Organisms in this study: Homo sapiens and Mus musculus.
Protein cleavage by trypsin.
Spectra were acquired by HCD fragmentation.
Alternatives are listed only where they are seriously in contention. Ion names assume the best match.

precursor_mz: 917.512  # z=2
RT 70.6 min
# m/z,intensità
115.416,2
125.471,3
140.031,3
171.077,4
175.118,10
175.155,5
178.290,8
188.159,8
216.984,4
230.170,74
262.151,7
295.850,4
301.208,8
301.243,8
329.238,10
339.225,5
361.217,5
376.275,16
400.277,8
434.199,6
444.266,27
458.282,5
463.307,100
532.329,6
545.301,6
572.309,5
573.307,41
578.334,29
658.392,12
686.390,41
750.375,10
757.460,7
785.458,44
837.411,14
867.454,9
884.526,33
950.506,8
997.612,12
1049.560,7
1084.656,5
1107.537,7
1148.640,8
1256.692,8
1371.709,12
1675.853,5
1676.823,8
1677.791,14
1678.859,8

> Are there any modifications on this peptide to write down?
Affirmative: a TMT 6/10/11-plex tag on the N-terminus, deamidation on N11 and a TMT 6/10/11-plex tag on K13.

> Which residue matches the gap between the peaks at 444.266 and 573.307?
Gap: 129.041 | Match: glutamate (E) | Residue mass: 129.043

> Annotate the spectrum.
463.307,y2
230.170,tag ion
785.458,b5
686.390,b4
573.307,b3
884.526,b6
578.334,y3
444.266,b2
376.275,y1
837.411,y6
997.612,b7
1371.709,b11
658.392,a4
329.238,b1
750.375,y5
1256.692,b10
950.506,y7
1148.640,y9
301.243,a1
1049.560,y8
757.460,a5
1084.656,b8

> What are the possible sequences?
(+229.16)-VDEIVVLSGDN(+0.98)SK(+229.16)
Probability correct: 0.99

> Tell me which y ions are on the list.
y1, y2, y3, y5, y6, y7, y8 and y9.

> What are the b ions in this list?
b1, b2, b3, b4, b5, b6, b7, b8, b10 and b11.

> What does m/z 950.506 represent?
The ion y7 accounts for m/z 950.506: the last 7 residues (LSGDNSK), charge 1+.